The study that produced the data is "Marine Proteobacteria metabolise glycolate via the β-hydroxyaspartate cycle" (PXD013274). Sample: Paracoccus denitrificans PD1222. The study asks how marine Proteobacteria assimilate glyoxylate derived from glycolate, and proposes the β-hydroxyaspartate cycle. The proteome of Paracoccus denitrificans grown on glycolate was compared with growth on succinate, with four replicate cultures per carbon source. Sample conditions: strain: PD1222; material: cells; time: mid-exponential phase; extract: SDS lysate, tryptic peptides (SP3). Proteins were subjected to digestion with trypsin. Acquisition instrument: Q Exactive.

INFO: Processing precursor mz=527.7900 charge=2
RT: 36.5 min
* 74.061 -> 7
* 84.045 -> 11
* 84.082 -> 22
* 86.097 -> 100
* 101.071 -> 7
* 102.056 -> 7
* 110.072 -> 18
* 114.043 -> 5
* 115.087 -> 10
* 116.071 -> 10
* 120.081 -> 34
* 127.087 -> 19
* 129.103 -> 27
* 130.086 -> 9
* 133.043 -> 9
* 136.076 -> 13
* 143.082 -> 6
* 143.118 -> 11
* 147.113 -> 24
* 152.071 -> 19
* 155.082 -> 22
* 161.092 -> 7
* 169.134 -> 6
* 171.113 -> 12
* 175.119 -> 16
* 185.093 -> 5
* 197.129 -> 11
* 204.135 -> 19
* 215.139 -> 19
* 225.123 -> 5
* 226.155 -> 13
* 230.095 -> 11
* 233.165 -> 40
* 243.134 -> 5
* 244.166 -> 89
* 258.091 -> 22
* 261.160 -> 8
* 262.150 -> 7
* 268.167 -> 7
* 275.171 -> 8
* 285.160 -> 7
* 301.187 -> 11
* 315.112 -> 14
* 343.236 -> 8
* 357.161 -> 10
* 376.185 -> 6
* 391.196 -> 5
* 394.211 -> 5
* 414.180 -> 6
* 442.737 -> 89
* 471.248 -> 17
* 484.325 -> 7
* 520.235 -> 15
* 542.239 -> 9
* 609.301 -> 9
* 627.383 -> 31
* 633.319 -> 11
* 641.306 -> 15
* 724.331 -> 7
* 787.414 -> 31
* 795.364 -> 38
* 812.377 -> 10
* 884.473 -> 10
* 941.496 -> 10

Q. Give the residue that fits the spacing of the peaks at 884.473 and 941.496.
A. The interval measures 57.023 and matches glycine (G), residue mass 57.021.

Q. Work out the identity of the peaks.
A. [(84.045, "Q-NH3 immonium"), (84.082, "K-NH3 immonium"), (86.097, "L/I immonium"), (101.071, "Q immonium"), (127.087, "int. GP-CO"), (129.103, "y1-H2O"), (130.086, "y1-NH3"), (133.043, "C(cam) immonium"), (143.118, "a2"), (147.113, "y1"), (155.082, "int. GP"), (169.134, "int. VP-CO"), (171.113, "b2"), (197.129, "int. VP"), (226.155, "y2-H2O"), (230.095, "int. PC[Carbamidomethyl]-CO"), (244.166, "y2"), (258.091, "int. PC[Carbamidomethyl]"), (268.167, "b3"), (315.112, "int. GPC[Carbamidomethyl]"), (343.236, "y3"), (357.161, "int. PC[Carbamidomethyl]V"), (394.211, "y7^2"), (414.180, "int. GPC[Carbamidomethyl]V"), (442.737, "y8^2"), (471.248, "y9^2"), (542.239, "int. PC[Carbamidomethyl]VGQ"), (627.383, "y6"), (641.306, "int. PC[Carbamidomethyl]VGQV"), (787.414, "y7"), (884.473, "y8"), (941.496, "y9")]

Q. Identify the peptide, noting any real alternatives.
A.
1. LGPC[Carbamidomethyl]VGQVPK	99%

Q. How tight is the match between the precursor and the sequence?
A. Against the calculated m/z of 527.7893, the error is +1.3 ppm.